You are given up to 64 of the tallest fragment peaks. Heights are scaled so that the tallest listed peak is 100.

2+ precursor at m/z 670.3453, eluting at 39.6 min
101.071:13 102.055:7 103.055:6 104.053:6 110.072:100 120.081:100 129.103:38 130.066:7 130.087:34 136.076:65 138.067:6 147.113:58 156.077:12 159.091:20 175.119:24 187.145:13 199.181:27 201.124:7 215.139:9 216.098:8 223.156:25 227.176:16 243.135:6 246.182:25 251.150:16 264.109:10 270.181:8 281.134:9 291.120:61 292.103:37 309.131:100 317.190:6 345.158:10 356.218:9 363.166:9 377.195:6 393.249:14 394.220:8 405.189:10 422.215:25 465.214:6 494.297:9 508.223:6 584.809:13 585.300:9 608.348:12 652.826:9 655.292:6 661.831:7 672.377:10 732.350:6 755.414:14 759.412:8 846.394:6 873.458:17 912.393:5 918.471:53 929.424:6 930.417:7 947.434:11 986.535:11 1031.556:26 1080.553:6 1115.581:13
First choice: GNHIYFNTFVK, confident, 99%
Theoretical neutral mass: 1338.6721 Da | Order not shown by the fragments: G1-N2
Matched peaks:
147.113,y1
246.182,y2
393.249,y3
494.297,y4
608.348,y5
755.414,y6
918.471,y7
1031.556,y8
584.809,y9++
309.131,b3
422.215,b4
732.350,b6
846.394,b7
947.434,b8
129.103,y1-H2O
130.087,y1-NH3
291.120,b3-H2O
292.103,b3-NH3
405.189,b4-NH3
929.424,b8-H2O
930.417,b8-NH3
465.214,b8-H2O++
281.134,a3
394.220,a4
661.831,precursor-NH3++
216.098,NT internal
223.156,HI-CO internal
251.150,HI internal
345.158,FNT-H2O internal
363.166,FNT internal
110.072,immonium H
120.081,immonium F
136.076,immonium Y

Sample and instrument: Enzyme: trypsin. Fragmentation method: HCD.